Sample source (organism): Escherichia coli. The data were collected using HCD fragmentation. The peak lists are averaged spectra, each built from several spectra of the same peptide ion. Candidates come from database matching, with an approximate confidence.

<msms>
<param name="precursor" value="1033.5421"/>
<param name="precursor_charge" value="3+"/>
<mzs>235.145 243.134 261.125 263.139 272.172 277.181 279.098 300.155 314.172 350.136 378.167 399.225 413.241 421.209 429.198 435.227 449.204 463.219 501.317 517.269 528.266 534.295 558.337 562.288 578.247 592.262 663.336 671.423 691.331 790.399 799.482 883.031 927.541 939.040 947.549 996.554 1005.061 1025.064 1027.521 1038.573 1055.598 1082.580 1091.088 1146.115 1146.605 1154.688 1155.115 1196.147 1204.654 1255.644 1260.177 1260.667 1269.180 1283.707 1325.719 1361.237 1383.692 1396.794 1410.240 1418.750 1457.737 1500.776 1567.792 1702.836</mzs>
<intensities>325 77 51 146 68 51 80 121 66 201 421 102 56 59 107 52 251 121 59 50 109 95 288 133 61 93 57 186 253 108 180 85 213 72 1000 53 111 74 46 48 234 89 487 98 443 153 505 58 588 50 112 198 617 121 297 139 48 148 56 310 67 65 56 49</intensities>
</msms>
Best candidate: VYDALEVQN[+0.9840]GN[+0.9840]ERLVLEVQQQLGGGIVR (prob. 99%)
Modified residues: deamidation on N9 and deamidation on N11; Molecular formula: C134H220N38O46; Monoisotopic mass: 3097.6044 Da; Intensity explained: 90%; Bond coverage: 18 of 27; Species: Escherichia coli; Order taken from the database: V1-Y2, N9-G10, R13-V15, E17-V18, G24-R28
Peaks accounted for: 235.145 is a2, 243.134 is internal-LE, 263.139 is b2, 279.098 is internal-YD, 300.155 is internal-DAL, 314.172 is internal-ALE, 350.136 is internal-YDA, 378.167 is b3, 413.241 is internal-ALEV, 421.209 is a4, 429.198 is internal-DALE, 449.204 is b4, 463.219 is internal-YDAL, 501.317 is y5, 534.295 is a5, 558.337 is y6, 562.288 is b5, 663.336 is a6, 671.423 is y7, 691.331 is b6, 790.399 is b7, 799.482 is y8, 883.031 is y16(2+), 927.541 is y9, 939.040 is y17-NH3(2+), 947.549 is y17(2+), 996.554 is y18-NH3(2+), 1005.061 is y18(2+), 1025.064 is y19-NH3(2+), 1038.573 is y10-NH3, 1055.598 is y10, 1082.580 is y20-NH3(2+), 1091.088 is y20(2+), 1146.115 is y21-H2O(2+), 1146.605 is y21-NH3(2+), 1155.115 is y21(2+), 1196.147 is y22-NH3(2+), 1204.654 is y22(2+), 1260.177 is y23-H2O(2+), 1260.667 is y23-NH3(2+), 1269.180 is y23(2+), 1283.707 is y12, 1325.719 is y24(2+), 1361.237 is y25(2+), 1396.794 is y13, 1410.240 is y26-NH3(2+), 1418.750 is y26(2+), 1702.836 is b15